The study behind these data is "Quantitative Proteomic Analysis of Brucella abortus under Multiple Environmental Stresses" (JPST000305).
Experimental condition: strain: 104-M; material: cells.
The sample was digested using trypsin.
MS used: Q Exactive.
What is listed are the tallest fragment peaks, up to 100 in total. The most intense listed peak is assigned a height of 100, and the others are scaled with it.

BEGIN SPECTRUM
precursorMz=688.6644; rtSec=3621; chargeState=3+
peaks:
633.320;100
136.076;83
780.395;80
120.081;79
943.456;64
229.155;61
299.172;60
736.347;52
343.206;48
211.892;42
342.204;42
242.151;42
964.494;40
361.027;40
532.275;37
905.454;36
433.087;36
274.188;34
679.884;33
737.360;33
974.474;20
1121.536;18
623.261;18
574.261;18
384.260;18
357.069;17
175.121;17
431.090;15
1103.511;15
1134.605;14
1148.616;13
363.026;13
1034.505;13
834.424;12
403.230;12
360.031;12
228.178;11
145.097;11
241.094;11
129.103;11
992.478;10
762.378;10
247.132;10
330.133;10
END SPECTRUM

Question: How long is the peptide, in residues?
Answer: The peptide has 17 residues.

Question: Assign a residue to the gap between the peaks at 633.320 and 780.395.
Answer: Gap of 147.075 observed, consistent with residue mass 147.068 for phenylalanine (F).

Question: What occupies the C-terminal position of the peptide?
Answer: Residue: arginine (R).

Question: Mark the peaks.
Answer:
  175.121 y1
  274.188 y2
  403.230 y3
  532.275 y4
  633.320 y5
  780.395 y6
  943.456 y7
  574.261 b5
  834.424 b7
  905.454 b8
  992.478 b9
  1121.536 b10
  762.378 y6-H2O
  737.360 y12-NH3 2+
  974.474 b9-H2O
  1103.511 b10-H2O
  145.097 a2
  964.494 a9
  120.081 Imm-F
  136.076 Imm-Y

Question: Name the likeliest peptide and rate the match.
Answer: TATHYLFASEYFTEEVR
Confidence: 0.99

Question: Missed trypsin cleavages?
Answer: Missed cleavages: none.

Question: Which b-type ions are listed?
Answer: b5, b7, b8, b9 and b10.